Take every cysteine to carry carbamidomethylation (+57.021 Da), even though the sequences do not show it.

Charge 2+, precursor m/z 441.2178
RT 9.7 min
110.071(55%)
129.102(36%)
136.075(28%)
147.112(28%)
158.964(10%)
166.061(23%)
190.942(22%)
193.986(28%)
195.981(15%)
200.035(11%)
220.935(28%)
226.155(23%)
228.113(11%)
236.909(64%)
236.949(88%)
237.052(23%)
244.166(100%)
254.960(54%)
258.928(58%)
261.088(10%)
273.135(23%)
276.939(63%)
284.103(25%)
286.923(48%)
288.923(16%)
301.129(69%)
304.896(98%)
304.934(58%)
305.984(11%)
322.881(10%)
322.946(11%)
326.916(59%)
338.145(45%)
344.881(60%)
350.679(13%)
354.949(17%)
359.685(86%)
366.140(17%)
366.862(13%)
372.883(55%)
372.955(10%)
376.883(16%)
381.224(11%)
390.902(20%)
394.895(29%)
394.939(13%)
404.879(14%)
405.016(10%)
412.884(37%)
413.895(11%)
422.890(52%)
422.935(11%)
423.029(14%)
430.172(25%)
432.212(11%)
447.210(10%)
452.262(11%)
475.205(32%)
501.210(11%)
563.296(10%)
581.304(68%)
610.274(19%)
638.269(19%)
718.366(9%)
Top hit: YHEAHPK - high, 99%
PTMs: none; Elemental formula: C40H56N12O11; Calculated mass: 880.4192 Da; Mass error: +2.1 ppm; Bond coverage: 6 of 6; Measured neutral mass: 880.421 Da
Marked peaks: 244.166 is y2, 359.685 is y6^2, 301.129 is b2, 581.304 is y5, 110.071 is imm. H, 338.145 is int HEA, 129.102 is y1-H2O, 475.205 is int HEAH, 147.112 is y1, 136.075 is imm. Y, 430.172 is b3, 273.135 is a2, 226.155 is y2-H2O, 610.274 is a5, 638.269 is b5, 350.679 is y6-H2O^2, 452.262 is y4, 432.212 is p-H2O^2, 501.210 is b4, 381.224 is y3, 563.296 is y5-H2O, 718.366 is y6

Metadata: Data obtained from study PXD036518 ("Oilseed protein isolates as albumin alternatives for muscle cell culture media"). Sample conditions: organism: Brassica napus; material: rapeseed protein isolate; extract: alkaline extraction, acid precipitation, soluble at pH 7.2, ultrafiltration 3 kDa. The proteins were cleaved with trypsin. Acquired on Orbitrap Exploris 480 with HCD.